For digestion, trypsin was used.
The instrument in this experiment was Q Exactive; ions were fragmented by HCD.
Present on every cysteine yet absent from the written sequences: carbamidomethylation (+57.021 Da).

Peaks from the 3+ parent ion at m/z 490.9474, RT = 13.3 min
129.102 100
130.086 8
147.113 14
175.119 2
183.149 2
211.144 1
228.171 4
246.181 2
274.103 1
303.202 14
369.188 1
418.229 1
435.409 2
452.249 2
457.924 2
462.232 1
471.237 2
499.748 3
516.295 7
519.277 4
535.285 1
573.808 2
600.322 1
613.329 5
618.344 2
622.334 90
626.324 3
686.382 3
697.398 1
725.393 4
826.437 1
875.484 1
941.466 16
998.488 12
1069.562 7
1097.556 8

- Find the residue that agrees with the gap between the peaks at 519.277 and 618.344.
  With a residue mass of 99.068, valine (V) matches the gap of 99.067.

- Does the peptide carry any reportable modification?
  No reportable modification.

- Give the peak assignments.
  y1 +K at 147.11, y2 +V at 246.18, y3 +G at 303.20, y4 +D at 418.23, y5 +T at 519.28, y6 +V at 618.34, y9 +TGV at 875.48, y10^2 +R at 516.30, y11^2 +D at 573.81, y12^2 +P at 622.33, y13^2 +K at 686.38, y13^3 at 457.92, b2 +VK at 228.17, b6 at 697.40, b12^2 at 613.33, y1-18 at 129.10, y1-17 at 130.09, b2-17 at 211.14, internal TDG at 274.10, internal PDR at 369.19, internal PDRTGV at 626.32

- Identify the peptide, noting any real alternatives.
  VKPDRTGVVTDGVK, almost certain